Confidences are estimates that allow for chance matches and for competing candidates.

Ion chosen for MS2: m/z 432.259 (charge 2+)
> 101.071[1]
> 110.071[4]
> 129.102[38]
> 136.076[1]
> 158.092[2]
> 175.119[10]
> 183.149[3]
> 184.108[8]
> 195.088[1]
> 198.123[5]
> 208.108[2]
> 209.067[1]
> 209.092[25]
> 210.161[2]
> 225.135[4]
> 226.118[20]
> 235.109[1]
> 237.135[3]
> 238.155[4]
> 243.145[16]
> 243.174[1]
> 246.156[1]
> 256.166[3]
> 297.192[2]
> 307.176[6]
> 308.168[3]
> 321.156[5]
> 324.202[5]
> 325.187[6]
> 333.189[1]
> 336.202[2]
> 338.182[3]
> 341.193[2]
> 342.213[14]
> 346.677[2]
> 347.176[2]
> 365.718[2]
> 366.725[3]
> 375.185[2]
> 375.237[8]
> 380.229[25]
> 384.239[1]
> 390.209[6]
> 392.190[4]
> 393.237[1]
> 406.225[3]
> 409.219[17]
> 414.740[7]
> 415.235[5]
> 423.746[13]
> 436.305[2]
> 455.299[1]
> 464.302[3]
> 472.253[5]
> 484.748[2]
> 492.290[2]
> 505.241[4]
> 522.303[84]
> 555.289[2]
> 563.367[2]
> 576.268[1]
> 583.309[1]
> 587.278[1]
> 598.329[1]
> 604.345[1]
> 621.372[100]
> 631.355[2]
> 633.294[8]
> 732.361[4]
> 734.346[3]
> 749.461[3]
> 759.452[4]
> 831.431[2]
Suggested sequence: NKVIAYR
Reliability: near certain, 99%
Alternative assignments: none found
PTMs: none
Molecular formula: C39H66N12O10
Theoretical neutral mass: 862.5025 Da
Intensity explained: 59%
Bond coverage: 6 of 6
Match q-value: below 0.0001
Source protein: Non-specific serine/threonine protein kinase (Amuc_1769, B2UMN1)
Residues: 1113-1119
Taxon: Akkermansia muciniphila
Measured neutral mass: 862.503 Da
Stretches of unproven order: none
Peak identities:
ion	m/z
y1	175.119
y2	338.182
y3	409.219
y4	522.303
y5	621.372
y6	749.461
y6(2+)	375.237
b2	243.145
b3	342.213
b4	455.299
y1-NH3	158.092
y2-NH3	321.156
y3-NH3	392.190
y5-NH3	604.345
y6-NH3(2+)	366.725
b2-H2O	225.135
b2-NH3	226.118
b3-H2O	324.202
b3-NH3	325.187
parent-NH3(2+)	423.746
internal AY	235.109
immonium Y	136.076
Likely interfering peptide: VKVHVVGADGTGR (3+), giving y3 333.189, y4 390.209, b5 563.367, y7 633.294, y8 732.361, y9 831.431

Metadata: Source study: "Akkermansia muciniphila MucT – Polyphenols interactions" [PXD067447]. This sample is of Akkermansia muciniphila ATCC BAA-835 origin. Sample details: strain: MucT (ATCC BAA-835); material: cells; medium: basal medium; treatment: vehicle control; time: 21 h. The protease used was trypsin. Which instrument and fragmentation? Orbitrap Exploris 480 and HCD.